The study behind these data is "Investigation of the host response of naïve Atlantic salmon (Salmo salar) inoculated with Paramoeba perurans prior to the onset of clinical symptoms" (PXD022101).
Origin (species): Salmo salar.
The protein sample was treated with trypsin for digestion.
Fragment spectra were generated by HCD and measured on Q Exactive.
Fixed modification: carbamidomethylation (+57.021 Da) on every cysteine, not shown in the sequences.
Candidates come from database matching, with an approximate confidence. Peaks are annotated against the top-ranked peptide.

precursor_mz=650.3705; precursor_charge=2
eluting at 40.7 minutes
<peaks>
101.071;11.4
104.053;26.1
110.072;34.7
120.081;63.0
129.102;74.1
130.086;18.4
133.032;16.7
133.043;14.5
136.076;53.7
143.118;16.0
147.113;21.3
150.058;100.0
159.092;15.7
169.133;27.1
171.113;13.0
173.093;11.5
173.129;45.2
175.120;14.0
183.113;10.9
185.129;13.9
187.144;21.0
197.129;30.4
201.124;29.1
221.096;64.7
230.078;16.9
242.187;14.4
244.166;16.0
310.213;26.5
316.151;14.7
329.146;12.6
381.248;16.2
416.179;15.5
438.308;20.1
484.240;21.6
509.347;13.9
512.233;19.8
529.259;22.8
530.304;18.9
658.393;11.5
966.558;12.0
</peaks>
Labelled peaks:
150.058 y1
221.096 y2
173.129 a2
201.124 b2
310.213 internal PVI
104.053 immonium M
529.259 b5
438.308 internal VLKP
512.233 b5-NH3
530.304 y5
381.248 internal PVIA
416.179 internal SDNV
316.151 b3
329.146 internal DNV
966.558 b9
658.393 y6
183.113 b2-H2O
Hits:
#1 LSDNVLKPVIAM, confident
Calculated monoisotopic mass: 1298.7268 Da; Backbone bonds with an ion: 8 of 11; Protein: Pentraxin family member (CRP, B5X672); Organism: Salmo salar; Cleavage: one end was not made by the enzyme